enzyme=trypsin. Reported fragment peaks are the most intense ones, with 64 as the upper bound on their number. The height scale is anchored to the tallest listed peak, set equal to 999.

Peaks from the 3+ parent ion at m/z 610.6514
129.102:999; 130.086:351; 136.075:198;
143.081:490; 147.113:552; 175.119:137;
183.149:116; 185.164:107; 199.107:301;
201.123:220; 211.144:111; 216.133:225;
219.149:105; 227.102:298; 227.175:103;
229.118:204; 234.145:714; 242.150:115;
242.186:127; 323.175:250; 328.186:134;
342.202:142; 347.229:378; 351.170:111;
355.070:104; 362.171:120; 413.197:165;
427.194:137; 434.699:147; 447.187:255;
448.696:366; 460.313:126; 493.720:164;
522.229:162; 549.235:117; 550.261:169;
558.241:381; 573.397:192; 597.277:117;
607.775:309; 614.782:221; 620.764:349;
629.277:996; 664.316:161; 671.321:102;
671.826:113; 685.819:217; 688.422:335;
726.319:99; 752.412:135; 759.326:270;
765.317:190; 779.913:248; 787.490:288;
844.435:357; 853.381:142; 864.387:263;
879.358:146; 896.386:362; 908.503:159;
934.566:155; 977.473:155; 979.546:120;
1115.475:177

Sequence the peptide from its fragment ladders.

Neutral precursor mass: 1828.932 Da, from m/z 610.6514 at charge 3+.

y ions, from the C-terminus, starting at water plus a proton (19.018):
y1 147.113: +128.095 = K
y2 234.145: +87.032 = S
y3 347.229: +113.084 = L/I
y4 460.313: +113.084 = L/I
y5 573.397: +113.084 = L/I
y6 688.422: +115.025 = D
y7 787.490: +99.068 = V
y8 934.566: +147.076 = F
What is left from the last y ion to MH+: 895.37 = a stretch that the mass alone does not identify

b series, N-terminal residue first, counted from a proton (1.007):
b ion 143.081: +142.074 = a mass that would fit A + A
b ion 759.326: +616.245 = a stretch that the mass alone does not identify
b ion 896.386: +137.060 = H

What the steps support is [142.074][616.245]HFVDLLLSK; they leave the rest open. Leu and Ile weigh the same, so both are written L.

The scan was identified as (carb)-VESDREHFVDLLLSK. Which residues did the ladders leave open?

- (carb)-V: calculated 142.074, observed 142.074
- ESDRE: calculated 616.245, observed 616.245
Whole peptide: calculated 1828.932 Da, measured 1828.932.

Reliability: 90%
Peak annotations:
129.102: y1-H2O
629.277: b10^2+
234.145: y2
147.113: y1
143.081: b1
347.229: y3
448.696: b7^2+
896.386: b7
844.435: y14^2+
130.086: y1-NH3
620.764: b10-NH3^2+
688.422: y6
787.490: y7
759.326: b6
779.913: y13^2+
216.133: y2-H2O
201.123: int LS
685.819: b11^2+
229.118: int DL
573.397: y5
522.229: b8^2+
934.566: y8
879.358: b7-NH3
342.202: int DLL
328.186: int VDL
460.313: y4
362.171: int FVD
227.175: int LL